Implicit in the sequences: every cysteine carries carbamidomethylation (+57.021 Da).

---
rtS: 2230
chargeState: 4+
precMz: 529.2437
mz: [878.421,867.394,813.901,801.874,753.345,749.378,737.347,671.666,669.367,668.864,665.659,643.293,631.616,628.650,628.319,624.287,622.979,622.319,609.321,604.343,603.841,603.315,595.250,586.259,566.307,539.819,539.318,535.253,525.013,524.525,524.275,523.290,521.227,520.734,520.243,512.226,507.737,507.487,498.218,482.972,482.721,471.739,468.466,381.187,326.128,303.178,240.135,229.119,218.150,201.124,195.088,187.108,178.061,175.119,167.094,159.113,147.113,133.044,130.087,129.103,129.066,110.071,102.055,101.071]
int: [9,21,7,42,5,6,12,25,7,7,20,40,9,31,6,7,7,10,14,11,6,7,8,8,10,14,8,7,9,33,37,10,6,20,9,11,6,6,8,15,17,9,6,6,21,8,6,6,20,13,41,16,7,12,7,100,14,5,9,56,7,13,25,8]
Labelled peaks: 101.071 = Imm-Q, 102.055 = Imm-E, 110.071 = Imm-H, 129.103 = y1-H2O, 130.087 = y1-NH3, 147.113 = y1, 159.113 = a2, 187.108 = b2, 201.124 = y2-NH3, 218.150 = y2, 326.128 = GHM internal, 381.187 = b4, 468.466 = y16++++, 482.721 = y17++++, 482.972 = y17++++ iso1, 498.218 = b14+++, 507.487 = y18++++, 507.737 = y18++++ iso1, 512.226 = b5, 586.259 = y10-H2O++, 622.319 = y5, 624.287 = y16+++, 643.293 = y17+++, 737.347 = y6, 753.345 = y13++, 801.874 = y14++, 867.394 = y15++
Candidate sequences:
#1 SVGHMPSTKEEGHDFQEAK (almost certain, 99%)
Mods: none
Monoisotopic mass: 2112.9535 Da
Error: -3.7 ppm
Backbone bonds with an ion: 10 of 18
Observed mass: 2112.946 Da
Residues whose order the peaks leave open: S7-H13, F15-E17

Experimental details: Recorded for this sample: material: tempeh; extract: SDS lysate, S-Trap tryptic peptides. Digestion enzyme: trypsin. Instrument: Orbitrap Exploris 480; fragmentation: HCD.